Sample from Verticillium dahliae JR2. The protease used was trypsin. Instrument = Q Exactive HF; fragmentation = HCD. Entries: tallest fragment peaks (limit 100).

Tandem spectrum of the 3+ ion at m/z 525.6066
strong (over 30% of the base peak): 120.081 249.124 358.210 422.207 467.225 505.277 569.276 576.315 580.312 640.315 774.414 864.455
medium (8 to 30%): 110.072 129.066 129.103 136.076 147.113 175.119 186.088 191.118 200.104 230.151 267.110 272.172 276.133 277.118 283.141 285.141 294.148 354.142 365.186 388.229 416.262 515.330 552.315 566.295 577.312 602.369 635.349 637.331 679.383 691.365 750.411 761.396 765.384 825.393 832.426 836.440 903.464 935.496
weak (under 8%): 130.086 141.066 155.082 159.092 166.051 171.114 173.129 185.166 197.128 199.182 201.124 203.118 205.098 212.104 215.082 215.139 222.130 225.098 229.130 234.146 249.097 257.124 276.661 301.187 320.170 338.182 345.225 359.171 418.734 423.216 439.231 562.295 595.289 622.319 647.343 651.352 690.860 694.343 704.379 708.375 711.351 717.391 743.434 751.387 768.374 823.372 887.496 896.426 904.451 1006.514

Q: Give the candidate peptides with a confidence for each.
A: LSHEIVAGGAAFGAM(+15.99)K (firm, 99%)

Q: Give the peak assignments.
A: 110.072 (Imm-H), 120.081 (Imm-F), 129.066 (int. AG), 129.103 (y1-H2O), 130.086 (y1-NH3), 147.113 (y1), 171.114 (int. VA), 173.129 (a2), 186.088 (int. AGG), 200.104 (int. GAA), 201.124 (b2), 205.098 (int. FG), 225.098 (int. SH), 230.151 (y2-CH4SO), 249.097 (int. HE-H2O), 257.124 (int. AGGA), 267.110 (int. HE), 276.133 (int. AFG), 285.141 (y5^2), 294.148 (y2), 301.187 (y3-CH4SO), 320.170 (b3-H2O), 338.182 (b3), 354.142 (int. SHE), 358.210 (y4-CH4SO), 365.186 (y3), 422.207 (y4), 439.231 (a4), 467.225 (b4), 505.277 (y5-CH4SO), 552.315 (a5), 562.295 (b5-H2O), 569.276 (y5), 576.315 (y6-CH4SO), 580.312 (b5), 640.315 (y6), 679.383 (b6), 711.351 (y7), 750.411 (b7), 761.396 (y9-CH4SO), 768.374 (y8), 825.393 (y9), 864.455 (b9), 896.426 (y10), 935.496 (b10)

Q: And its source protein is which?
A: CipC protein (BJF96_g9364, A0AA44W9M4), residues 23 to 38 (not unique: other genes encoding it, 1).